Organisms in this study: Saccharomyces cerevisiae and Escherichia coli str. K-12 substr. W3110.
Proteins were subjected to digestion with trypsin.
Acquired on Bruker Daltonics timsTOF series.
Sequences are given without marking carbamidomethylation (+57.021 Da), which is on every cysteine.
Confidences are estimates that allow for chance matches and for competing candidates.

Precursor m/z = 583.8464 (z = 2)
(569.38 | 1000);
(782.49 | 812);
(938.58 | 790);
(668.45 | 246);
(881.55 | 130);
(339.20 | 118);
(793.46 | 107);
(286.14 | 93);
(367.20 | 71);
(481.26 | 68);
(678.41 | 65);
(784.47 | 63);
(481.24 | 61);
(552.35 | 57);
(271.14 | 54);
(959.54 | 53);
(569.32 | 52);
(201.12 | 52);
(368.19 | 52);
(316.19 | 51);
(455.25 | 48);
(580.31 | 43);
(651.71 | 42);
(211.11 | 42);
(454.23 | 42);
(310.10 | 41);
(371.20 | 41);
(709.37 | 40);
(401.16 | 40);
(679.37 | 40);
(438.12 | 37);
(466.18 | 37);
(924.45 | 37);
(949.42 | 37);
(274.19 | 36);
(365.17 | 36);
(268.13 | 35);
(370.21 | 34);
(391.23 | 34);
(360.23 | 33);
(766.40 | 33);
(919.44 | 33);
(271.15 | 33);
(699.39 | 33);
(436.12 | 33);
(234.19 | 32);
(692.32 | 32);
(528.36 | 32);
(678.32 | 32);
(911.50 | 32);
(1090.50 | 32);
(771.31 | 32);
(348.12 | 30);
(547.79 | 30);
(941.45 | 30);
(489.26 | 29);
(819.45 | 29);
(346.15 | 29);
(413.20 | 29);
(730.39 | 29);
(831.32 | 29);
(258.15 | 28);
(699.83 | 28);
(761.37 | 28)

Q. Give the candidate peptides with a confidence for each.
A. EVGVNVPVVVR
Match confidence: 0.99

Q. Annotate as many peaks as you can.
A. y2 +VR 274.19, y5 +PVV 569.38, y6 +V 668.45, y7 +N 782.49, y8 +V 881.55, y9 +G 938.58, b3 +EVG 286.14, y5-NH3 552.35, b2-H2O 211.11, b3-H2O 268.13, b5-H2O 481.24, b6-H2O 580.31, a2 201.12, a3 258.15, internal-VGVN 370.21